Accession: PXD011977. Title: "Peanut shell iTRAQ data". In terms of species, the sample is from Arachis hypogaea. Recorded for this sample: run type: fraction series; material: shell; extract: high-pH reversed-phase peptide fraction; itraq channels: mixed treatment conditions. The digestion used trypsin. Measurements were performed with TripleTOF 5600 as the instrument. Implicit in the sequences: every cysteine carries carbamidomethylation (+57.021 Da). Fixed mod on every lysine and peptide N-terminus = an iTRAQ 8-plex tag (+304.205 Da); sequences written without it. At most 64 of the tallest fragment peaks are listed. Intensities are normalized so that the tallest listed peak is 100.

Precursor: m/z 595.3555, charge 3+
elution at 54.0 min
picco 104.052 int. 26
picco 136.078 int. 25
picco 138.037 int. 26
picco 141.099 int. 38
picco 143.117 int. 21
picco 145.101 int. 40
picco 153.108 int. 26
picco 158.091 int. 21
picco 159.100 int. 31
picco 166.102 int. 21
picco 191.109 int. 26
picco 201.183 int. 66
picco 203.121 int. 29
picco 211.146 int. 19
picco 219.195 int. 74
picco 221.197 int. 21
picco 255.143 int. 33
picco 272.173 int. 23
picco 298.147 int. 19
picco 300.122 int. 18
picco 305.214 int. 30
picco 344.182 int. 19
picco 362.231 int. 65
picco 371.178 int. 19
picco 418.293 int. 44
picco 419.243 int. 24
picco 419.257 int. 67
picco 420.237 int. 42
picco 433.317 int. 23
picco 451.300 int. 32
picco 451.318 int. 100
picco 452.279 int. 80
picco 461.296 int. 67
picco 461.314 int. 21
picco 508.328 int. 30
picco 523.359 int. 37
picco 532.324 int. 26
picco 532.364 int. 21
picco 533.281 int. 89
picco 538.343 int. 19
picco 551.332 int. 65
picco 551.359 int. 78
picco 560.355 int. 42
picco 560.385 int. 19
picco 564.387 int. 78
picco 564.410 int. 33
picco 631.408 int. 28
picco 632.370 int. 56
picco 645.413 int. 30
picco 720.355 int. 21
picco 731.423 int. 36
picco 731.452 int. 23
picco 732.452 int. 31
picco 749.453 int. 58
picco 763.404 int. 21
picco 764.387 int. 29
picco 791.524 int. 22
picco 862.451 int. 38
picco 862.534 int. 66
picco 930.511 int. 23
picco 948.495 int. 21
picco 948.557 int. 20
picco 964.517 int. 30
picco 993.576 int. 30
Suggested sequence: FVPTIMNILK (0.99)
PTMs: only the fixed ones; Error: -24.9 ppm; Bond coverage: 7 of 9; Organism: Arachis hypogaea; Neutral mass: 1783.045 Da; Stretches of unproven order: P3-T4, N7-I8
Peak assignments:
- 104.05: imm M
- 305.21: tag ion
- 451.32: y1
- 452.28: b1
- 523.36: a2
- 551.36: b2
- 564.41: y2
- 731.45: b4-H2O
- 749.45: b4
- 791.52: y4
- 862.53: b5
- 993.58: b6